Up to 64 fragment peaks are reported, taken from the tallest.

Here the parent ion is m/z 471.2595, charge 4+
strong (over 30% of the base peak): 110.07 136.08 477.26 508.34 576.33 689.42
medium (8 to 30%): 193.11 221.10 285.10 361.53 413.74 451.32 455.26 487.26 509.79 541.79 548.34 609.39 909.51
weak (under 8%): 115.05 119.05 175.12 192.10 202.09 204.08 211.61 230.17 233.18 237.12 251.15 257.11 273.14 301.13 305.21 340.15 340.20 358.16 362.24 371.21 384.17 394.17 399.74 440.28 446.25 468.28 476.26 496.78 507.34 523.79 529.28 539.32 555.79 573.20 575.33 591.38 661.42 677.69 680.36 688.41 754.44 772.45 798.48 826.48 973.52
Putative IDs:
- (tmtpro)-GDVLHM(ox)HYTGK(tmtpro), very strong
Mods: a TMTpro tag on the N-terminus, oxidation on M6 and a TMTpro tag on K11
Chemical formula: C71[13C]14H134N18[15N]4O23S
Theoretical neutral mass: 1881.0064 Da
Explained intensity: 76%
Bond coverage: 10 of 10
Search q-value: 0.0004
Source protein: Peptidyl-prolyl cis-trans isomerase FKBP2 (Fkbp2, P45878)
Location: 47-57
Organism: Mus musculus
Neutral mass: 1881.009 Da
Order not fixed by the main ion series: none
Assigned peaks: 110.07 is Imm-H; 136.08 is Imm-Y; 251.15 is internal LH; 257.11 is internal HM(ox)-CO; 273.14 is internal HY-CO; 285.10 is internal HM(ox); 301.13 is internal HY; 305.21 is whole tag; 362.24 is b1; 413.74 is b5²⁺; 446.25 is y5-H2O²⁺; 451.32 is y1; 455.26 is y5²⁺; 477.26 is b2; 487.26 is b6²⁺; 508.34 is y2; 548.34 is a3; 555.79 is b7²⁺; 576.33 is b3; 591.38 is y3-H2O; 609.39 is y3; 661.42 is a4; 689.42 is b4; 754.44 is y4-H2O; 772.45 is y4; 798.48 is a5; 826.48 is b5; 909.51 is y5; 973.52 is b6

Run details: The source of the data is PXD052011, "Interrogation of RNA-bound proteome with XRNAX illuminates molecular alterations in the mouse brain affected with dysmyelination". Source organism: Mus musculus. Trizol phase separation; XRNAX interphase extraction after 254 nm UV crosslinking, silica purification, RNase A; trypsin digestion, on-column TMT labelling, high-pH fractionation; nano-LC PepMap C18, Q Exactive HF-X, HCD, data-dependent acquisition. The sample: material: whole brain. Protein digestion was performed with trypsin. Run on Q Exactive HF-X, fragmented with HCD.